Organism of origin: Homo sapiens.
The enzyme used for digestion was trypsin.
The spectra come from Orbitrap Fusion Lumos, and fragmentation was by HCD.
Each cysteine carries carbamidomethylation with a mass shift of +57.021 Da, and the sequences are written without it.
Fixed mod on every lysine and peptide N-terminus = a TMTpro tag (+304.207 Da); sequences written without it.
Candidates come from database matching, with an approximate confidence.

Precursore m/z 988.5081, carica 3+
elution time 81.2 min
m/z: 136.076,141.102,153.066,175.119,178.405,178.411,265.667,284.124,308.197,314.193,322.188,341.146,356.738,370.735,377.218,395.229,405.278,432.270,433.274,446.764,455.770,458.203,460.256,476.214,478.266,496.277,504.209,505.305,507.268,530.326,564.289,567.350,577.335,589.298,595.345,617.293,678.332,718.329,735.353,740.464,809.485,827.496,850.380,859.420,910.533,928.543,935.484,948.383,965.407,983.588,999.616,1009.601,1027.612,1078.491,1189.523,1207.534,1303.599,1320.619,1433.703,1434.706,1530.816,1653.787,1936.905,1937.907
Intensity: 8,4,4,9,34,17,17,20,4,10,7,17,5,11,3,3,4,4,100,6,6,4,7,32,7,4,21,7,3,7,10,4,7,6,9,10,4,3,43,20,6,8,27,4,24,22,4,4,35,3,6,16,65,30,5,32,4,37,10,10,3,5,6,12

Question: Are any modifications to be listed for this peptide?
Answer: No.

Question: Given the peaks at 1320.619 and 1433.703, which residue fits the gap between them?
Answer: The spacing comes out at 113.084. That corresponds to leucine or isoleucine (L/I), residue mass 113.084.

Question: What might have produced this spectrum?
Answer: QPPLSTVPADGYILELDDGNGGQFR
Probability correct: 99%

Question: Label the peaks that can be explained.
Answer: 433.274: b1+; 1027.612: b7+; 735.353: y7+; 1320.619: y12+; 965.407: y9+; 1207.534: y11+; 1078.491: y10+; 850.380: y8+; 910.533: b6-H2O+; 928.543: b6+; 504.209: PADGY internal; 284.124: PAD internal; 740.464: b4+; 341.146: PADG internal; 1009.601: b7-H2O+; 1937.907: y18+ M+1; 1434.706: y13+ M+1; 1433.703: y13+; 617.293: PADGYI internal; 564.289: y5+; 595.345: PPLSTV internal; 175.119: y1+; 136.076: imm Y; 827.496: b5+; 322.188: y2+; 530.326: b2+; 1936.905: y18+; 999.616: a7+; 809.485: b5-H2O+; 1189.523: y11-H2O+; 1653.787: y15+; 678.332: y6+; 308.197: PPL internal; 405.278: a1+; 496.277: PPLST internal; 1303.599: y12-NH3+; 948.383: y9-NH3+; 718.329: y7-NH3+; 395.229: PPLS internal; 507.268: y4+; 1530.816: b12+

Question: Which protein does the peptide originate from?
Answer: E3 ubiquitin-protein ligase TRIM9 (TRIM9, Q9C026), residues 464 to 488.

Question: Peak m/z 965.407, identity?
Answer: It is y9+ at m/z 965.407: the last 9 residues (DDGNGGQFR), charge 1+.